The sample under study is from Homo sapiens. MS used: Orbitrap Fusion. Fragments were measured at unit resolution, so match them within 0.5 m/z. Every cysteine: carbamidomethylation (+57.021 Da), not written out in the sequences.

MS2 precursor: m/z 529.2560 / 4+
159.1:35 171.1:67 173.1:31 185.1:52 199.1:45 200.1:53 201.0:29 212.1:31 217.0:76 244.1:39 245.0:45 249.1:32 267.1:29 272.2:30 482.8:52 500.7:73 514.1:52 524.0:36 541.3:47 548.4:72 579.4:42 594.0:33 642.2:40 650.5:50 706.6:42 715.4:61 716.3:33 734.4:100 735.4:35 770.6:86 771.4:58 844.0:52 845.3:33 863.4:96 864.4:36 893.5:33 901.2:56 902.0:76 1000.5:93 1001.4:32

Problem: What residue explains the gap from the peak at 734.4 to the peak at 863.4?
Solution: The match is glutamate (E): gap 129.0, residue mass 129.0.

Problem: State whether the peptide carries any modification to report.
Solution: Yep: a heavy SILAC label on K14 and a heavy SILAC label on R18.

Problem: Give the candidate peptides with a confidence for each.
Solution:
1. AAGIDEQENWHEGK(+8.01)ENIR(+10.01)	confident

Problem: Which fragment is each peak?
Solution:
734.4,y6
863.4,y7
1000.5,y8
715.4,y11^2+
200.1,b3
844.0,y13^2+
185.1,y1
541.3,y4
864.4,y7 13C
159.1,immonium W
735.4,y6 13C
594.0,y9^2+
1001.4,y8 13C

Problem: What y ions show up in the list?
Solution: y1, y4, y6, y7, y8, y9, y11 and y13.

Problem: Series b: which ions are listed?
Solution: b3.

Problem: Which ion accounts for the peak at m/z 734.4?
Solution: The m/z 734.4 peak is y6, meaning the last 6 residues (GKENIR), charge 1+.

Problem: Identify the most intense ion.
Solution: Ion y6 is the peak at m/z 734.4: the last 6 residues (GKENIR), charge 1+.